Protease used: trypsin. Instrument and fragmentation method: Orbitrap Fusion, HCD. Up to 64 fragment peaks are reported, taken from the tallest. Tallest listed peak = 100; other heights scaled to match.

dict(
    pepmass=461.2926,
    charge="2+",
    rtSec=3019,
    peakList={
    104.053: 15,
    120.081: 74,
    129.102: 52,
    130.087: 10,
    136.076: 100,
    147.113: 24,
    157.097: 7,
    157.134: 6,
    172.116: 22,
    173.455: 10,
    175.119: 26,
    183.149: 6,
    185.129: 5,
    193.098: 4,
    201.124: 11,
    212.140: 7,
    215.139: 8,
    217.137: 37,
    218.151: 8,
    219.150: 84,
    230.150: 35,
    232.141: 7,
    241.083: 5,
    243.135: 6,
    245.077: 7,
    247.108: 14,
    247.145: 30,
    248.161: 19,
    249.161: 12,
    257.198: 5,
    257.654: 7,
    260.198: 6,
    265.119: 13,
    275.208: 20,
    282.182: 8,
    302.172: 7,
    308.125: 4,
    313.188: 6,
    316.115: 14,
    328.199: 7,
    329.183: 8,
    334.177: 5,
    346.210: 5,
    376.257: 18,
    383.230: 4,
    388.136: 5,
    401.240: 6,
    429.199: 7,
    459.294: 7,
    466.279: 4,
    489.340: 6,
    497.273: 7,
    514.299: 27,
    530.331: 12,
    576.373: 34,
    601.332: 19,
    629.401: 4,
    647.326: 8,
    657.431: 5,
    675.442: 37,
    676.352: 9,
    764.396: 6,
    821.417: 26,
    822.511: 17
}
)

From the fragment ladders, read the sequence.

With a charge of 2+, the precursor at m/z 461.2926 amounts to 920.571 Da as a neutral molecule.

The y ladder begins at 19.018 (water plus a proton) and is read from the C-terminus:
y1 147.113: +128.095 = K
y2 275.208: +128.095 = K
y3 376.257: +101.049 = T
y4 489.340: +113.083 = L/I
y5 576.373: +87.033 = S
y6 675.442: +99.069 = V
y7 822.511: +147.069 = F
From the final y ion to the whole peptide (MH+): 99.07 = V

b series read N-terminus first; origin at a proton (1.007):
b2 247.145: +246.138 = possibly F + V
b3 346.210: +99.065 = V

So the match is VFVSLTKK, and its mass works out to 920.570 Da. The masses do not tell L from I, so that choice is not read from the ladders.

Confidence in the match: 0.99
Peak identities: a2 (219.150); immonium F (120.081); y1-H2O (129.102); y6 (675.442); y5 (576.373); b2 (247.145); y1 (147.113); y2 (275.208); y3 (376.257); y7 (822.511); y1-NH3 (130.087); int. SLT (302.172); y4 (489.340); int. VSLT (401.240); y2-H2O (257.198); int. FVS (334.177); y6-H2O (657.431); b3 (346.210)
Likely interfering peptide: VGYSPIER/2 at m/z 460.75, with b2 (157.097); y1 (175.119); y4 (514.299); y5 (601.332); y6 (764.396); y7 (821.417)